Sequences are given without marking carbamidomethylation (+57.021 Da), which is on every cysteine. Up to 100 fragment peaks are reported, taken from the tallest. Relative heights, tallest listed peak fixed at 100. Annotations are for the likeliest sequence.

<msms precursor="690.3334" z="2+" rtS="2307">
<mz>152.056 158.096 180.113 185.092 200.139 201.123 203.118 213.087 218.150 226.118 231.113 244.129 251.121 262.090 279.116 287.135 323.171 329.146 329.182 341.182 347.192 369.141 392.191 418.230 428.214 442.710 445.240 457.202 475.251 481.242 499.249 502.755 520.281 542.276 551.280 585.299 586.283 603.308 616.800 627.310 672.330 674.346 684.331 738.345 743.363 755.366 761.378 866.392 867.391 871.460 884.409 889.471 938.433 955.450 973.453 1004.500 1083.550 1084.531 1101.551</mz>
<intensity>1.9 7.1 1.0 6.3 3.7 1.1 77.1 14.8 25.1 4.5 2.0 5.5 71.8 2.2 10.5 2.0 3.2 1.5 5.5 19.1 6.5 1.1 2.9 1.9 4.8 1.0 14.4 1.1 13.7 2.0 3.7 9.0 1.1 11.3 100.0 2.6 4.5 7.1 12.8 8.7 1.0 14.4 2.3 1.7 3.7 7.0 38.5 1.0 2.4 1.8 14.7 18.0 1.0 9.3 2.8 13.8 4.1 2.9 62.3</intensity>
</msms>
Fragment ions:
218.150  y(2) +AK
347.192  y(3) +E
418.230  y(4) +A
475.251  y(5) +G
603.308  y(6) +Q
674.346  y(7) +A
761.378  y(8) +S
889.471  y(9) +K
445.240  y(9)++
1004.500  y(10) +D
502.755  y(10)++
1101.551  y(11) +P
551.280  y(11)++
616.800  y(12)++ +M
279.116  b(2) +FM
200.139  y(2)-H2O
201.123  y(2)-NH3
329.182  y(3)-H2O
585.299  y(6)-H2O
586.283  y(6)-NH3
743.363  y(8)-H2O
871.460  y(9)-H2O
1083.550  y(11)-H2O
1084.531  y(11)-NH3
542.276  y(11)-H2O++
251.121  a(2)
185.092  internal PD-CO
213.087  internal PD
244.129  internal DK
287.135  internal SAQ
329.146  internal GAEA
341.182  internal PDK
428.214  internal PDKS
499.249  internal PDKSA
627.310  internal PDKSAQ
Putative peptide: FMPDKSAQGAEAK (99%)
Matched intensity: 78% | Cleavages seen: 11 of 12 | Protein match: Helicase, putative (SPO1417, Q5LTJ7) | Position in protein: 509-521 | Measured neutral mass: 1378.652 Da

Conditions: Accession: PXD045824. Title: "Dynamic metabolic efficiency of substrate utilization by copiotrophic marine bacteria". Species in the dataset: Alteromonas macleodii and Ruegeria pomeroyi DSS-3. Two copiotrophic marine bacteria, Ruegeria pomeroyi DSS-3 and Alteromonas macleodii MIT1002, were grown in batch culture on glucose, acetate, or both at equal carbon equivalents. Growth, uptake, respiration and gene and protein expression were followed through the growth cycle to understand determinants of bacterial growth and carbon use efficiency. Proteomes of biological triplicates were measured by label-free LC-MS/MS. The sample: strain: DSS-3; material: cells; medium: acetate. Enzyme used for proteolysis: trypsin. Measured on Orbitrap Fusion.